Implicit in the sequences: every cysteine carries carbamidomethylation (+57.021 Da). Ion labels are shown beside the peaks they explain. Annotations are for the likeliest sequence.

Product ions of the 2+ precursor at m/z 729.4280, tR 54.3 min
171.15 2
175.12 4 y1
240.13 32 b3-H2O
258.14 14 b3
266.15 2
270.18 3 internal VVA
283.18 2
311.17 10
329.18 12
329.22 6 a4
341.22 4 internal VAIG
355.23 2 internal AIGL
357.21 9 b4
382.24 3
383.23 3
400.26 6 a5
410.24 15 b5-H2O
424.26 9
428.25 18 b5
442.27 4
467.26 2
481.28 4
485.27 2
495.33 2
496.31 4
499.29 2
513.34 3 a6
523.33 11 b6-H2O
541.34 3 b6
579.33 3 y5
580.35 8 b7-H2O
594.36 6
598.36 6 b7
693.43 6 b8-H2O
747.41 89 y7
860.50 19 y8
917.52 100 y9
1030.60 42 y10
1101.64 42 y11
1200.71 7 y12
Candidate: GTVVAIGLPAGAYLR (confident)
Modified residues: none
Calculated mass: 1456.8402 Da
Explained intensity: 87%
Cleavages seen: 8 of 14
Observed mass: 1456.841 Da
Residues the ladder does not order: G1-V3, P9-A10, G11-L14

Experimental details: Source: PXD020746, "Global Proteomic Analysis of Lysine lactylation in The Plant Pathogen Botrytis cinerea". The sample: organism: Botrytis cinerea; strain: B05.10; material: mycelium; genotype: wild type; medium: YEPD; extract: anti-lactyllysine enriched tryptic peptides. Proteins were proteolysed with trypsin. How were the spectra acquired? On Q Exactive HF, using HCD.